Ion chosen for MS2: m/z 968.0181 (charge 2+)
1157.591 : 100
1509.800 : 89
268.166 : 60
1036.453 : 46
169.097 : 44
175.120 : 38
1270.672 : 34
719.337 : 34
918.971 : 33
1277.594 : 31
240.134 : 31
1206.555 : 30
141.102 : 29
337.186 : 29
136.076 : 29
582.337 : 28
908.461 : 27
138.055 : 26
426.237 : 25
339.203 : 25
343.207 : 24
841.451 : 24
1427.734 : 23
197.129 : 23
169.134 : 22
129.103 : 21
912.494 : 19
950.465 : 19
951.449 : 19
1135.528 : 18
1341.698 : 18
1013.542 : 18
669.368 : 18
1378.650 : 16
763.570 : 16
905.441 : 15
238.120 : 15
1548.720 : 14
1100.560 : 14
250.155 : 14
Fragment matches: {"y1+": 175.120, "y3+": 343.207, "y6+": 582.337, "y7+": 669.368, "y9+": 841.451, "y10+": 912.494, "y11+": 1013.542, "y12+": 1100.560, "y13+": 1157.591, "y14+": 1270.672, "y15+": 1341.698, "y17+": 1509.800, "b2+": 169.097, "b3+": 268.166, "b4+": 339.203, "b5+": 426.237, "b3-H2O+": 250.155, "a2+": 141.102, "internal PV-CO": 169.134, "internal PV": 197.129, "internal PAA": 240.134, "internal PAAP": 337.186}
Proposed peptide: APVASPAALGSTATASPAAPAR
How sure: firm
Other contenders: none in contention
Modifications: none; Precursor error: -0.3 ppm; Intensity explained: 63%; Bonds covered: 15 of 21; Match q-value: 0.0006; Taxon: Homo sapiens; Observed mass: 1934.022 Da; Residues the ladder does not order: A1-P2, P6-A7, T14-A15, P17-A19, P20-A21

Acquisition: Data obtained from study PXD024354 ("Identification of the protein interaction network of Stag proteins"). Sample: Homo sapiens. The digesting enzyme was trypsin. The data come from Q Exactive. Fragment peaks have been charge-reduced to 1+ wherever their charge could be determined.